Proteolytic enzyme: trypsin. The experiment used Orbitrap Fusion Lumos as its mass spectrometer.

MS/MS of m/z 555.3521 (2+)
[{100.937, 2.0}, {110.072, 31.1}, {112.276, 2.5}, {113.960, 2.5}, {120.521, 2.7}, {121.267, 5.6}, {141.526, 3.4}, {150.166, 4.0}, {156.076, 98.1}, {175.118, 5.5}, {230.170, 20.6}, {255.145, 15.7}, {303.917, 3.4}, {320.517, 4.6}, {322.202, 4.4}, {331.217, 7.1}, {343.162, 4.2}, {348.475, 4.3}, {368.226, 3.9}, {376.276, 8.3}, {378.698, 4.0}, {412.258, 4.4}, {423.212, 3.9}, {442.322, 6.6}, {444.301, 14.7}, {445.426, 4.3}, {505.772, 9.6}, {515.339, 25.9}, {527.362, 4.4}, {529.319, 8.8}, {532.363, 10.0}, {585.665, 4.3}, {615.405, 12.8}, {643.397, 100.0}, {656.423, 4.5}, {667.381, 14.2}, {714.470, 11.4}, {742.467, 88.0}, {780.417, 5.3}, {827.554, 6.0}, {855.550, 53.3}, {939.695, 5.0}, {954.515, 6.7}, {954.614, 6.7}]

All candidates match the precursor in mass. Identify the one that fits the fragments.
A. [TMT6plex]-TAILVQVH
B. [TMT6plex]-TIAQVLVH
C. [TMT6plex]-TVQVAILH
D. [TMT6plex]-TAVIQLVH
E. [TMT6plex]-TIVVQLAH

[TMT6plex]-TIAQVLVH, candidate B. Matched b and y ions stand at 6 for A, 10 for B, 3 for C, 7 for D and 4 for E.

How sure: 90%
Fragment ions: y1 at 156.076, y2 at 255.145, y3 at 368.226, b1 at 331.217, b2 at 444.301, b3 at 515.339, b4 at 643.397, b5 at 742.467, b6 at 855.550, b7 at 954.614, a4 at 615.405, a5 at 714.470, a6 at 827.554, int. IAQV at 412.258, imm. H at 110.072, whole tag at 230.170